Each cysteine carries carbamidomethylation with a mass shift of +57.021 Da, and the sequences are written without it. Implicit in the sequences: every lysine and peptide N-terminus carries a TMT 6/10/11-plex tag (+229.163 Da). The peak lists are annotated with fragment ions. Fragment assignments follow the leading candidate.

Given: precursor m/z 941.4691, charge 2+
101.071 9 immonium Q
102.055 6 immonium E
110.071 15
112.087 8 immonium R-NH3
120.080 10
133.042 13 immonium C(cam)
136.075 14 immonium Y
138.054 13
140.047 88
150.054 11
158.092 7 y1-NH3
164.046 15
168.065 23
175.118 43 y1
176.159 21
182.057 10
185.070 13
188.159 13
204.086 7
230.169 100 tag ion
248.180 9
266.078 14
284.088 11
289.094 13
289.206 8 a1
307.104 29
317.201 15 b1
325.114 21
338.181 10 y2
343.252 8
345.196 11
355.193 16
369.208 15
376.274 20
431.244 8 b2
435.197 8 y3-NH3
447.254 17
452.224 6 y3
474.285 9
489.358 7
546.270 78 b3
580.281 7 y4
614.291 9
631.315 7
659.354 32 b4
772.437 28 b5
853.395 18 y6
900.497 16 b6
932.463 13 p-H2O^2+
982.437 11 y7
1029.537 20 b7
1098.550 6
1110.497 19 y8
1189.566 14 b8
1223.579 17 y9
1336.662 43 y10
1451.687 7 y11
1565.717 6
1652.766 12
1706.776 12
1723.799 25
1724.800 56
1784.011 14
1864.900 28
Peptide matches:
1. SNDLLQECIQNYR 0.99
Modifications: only the fixed ones
Elemental formula: C76[13C]4H129N22[15N]O27S
From protein: Aspartyl/asparaginy/proline hydroxylase domain-containing protein (NEMVEDRAFT_v1g173452, A7SR93)
Protein positions: 77-89
Organism: Nematostella vectensis

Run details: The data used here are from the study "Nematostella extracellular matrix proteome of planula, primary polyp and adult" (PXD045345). The sample originates from Nematostella vectensis. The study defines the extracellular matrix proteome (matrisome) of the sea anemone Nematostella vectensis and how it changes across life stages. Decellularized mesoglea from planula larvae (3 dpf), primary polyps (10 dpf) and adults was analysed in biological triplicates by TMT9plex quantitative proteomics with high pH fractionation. Sample details: material: decellularized mesoglea (extracellular matrix). The enzyme used for digestion was trypsin. These spectra were measured on Q Exactive.